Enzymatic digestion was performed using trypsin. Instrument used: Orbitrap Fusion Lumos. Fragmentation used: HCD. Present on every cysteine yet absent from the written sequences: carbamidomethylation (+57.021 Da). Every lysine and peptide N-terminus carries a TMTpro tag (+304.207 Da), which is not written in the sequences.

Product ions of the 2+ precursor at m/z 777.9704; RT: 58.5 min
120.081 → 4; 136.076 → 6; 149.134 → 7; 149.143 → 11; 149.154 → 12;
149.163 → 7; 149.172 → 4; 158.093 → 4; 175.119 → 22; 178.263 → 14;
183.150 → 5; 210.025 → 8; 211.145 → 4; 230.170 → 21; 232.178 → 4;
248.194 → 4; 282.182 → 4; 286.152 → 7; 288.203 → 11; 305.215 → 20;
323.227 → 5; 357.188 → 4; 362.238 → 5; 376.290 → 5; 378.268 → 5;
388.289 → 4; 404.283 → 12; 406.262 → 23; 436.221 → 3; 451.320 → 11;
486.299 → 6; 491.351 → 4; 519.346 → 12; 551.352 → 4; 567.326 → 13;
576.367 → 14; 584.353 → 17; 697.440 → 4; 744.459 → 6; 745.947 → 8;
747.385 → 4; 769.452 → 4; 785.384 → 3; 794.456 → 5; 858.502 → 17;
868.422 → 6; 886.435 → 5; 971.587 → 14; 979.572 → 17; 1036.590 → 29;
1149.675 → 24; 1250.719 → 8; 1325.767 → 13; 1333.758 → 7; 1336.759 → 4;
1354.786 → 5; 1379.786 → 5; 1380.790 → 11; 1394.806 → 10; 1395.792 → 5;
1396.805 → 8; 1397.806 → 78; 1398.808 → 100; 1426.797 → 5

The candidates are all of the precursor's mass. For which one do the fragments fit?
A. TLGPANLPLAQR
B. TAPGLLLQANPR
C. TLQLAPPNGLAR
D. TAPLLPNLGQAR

Select A (TLGPANLPLAQR). Matched fragment ions of the b and y series: 12 for A, 5 for B, 6 for C and 4 for D.

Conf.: 99%
Ions assigned:
mz,ion
158.093,y1-NH3
175.119,y1
282.182,int PLA
286.152,y2-NH3
305.215,whole tag
357.188,y3-NH3
378.268,a1
406.262,b1
491.351,a2
519.346,b2
567.326,y5-NH3
576.367,b3
584.353,y5
697.440,y6
744.459,b5
769.452,parent-NH3 2+
794.456,y7-NH3
858.502,b6
971.587,b7
979.572,y9
1036.590,y10
1149.675,y11